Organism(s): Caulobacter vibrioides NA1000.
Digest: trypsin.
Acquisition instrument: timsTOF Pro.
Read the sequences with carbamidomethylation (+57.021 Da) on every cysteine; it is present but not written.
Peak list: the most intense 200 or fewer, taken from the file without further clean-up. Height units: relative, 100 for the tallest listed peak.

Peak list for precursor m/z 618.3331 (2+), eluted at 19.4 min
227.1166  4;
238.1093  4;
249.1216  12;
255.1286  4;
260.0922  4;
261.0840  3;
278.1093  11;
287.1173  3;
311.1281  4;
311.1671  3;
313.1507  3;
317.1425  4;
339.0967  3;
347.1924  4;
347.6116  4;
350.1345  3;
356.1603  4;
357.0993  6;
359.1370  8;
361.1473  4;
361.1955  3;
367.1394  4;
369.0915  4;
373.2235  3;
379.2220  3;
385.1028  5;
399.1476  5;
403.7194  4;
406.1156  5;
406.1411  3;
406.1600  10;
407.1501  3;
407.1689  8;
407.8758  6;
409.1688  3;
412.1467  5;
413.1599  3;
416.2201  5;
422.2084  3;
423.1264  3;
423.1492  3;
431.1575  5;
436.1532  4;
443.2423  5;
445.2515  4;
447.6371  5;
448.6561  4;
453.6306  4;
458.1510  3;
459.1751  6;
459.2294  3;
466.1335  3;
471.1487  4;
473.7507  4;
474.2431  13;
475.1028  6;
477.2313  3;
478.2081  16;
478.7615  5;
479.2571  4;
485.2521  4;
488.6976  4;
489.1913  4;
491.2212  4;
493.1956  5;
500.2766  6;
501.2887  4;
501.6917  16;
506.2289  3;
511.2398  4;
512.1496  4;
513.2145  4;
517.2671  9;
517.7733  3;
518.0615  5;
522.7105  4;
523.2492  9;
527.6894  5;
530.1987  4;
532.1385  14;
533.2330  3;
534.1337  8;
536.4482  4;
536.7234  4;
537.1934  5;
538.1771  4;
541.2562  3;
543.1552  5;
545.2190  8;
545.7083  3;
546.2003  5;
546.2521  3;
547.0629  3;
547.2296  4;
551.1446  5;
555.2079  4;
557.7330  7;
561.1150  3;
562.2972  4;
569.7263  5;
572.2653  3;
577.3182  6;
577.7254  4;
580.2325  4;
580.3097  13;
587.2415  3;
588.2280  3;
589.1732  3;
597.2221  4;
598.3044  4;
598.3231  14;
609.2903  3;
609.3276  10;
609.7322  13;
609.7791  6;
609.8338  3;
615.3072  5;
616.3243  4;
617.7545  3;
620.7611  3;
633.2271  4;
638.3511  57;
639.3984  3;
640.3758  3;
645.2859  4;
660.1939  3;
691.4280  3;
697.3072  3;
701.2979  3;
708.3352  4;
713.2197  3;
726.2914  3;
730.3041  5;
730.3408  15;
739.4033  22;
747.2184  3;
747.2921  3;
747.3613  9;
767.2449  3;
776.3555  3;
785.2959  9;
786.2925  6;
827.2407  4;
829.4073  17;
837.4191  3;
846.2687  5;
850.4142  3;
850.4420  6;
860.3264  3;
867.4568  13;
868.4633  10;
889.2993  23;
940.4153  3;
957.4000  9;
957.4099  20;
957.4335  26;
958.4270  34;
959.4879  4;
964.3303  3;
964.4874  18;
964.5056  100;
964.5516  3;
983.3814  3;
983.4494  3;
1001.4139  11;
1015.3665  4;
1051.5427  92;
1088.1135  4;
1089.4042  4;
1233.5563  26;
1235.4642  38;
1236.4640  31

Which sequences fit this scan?
AISPQTPPPEAK
ID confidence: firm, 99%

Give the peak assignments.
y3: 347.1924
y6: 638.3511
y7: 739.4033
y8: 867.4568
y9: 964.5056
y10: 1051.5427
b6: 598.3231
y6-NH3(2+): 311.1671
y7-H2O(2+): 361.1955
y9-H2O(2+): 473.7507
y9-NH3(2+): 474.2431
y10-H2O(2+): 517.2671
b5-H2O: 479.2571
b6-H2O: 580.3097
p-H2O(2+): 609.3276
int(SPQ): 313.1507
y10-H2O(2+)+i: 517.7733
p-H2O(2+)+i: 609.8338
y8+i: 868.4633

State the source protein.
3-methylmercaptopropionyl-CoA ligase (CCNA_00970, A0A0H3C895), residues 614 to 625.

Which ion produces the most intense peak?
Ion: y9. m/z: 964.5056. Corresponds to the last 9 residues (PQTPPPEAK), charge 1+.

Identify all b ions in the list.
b6.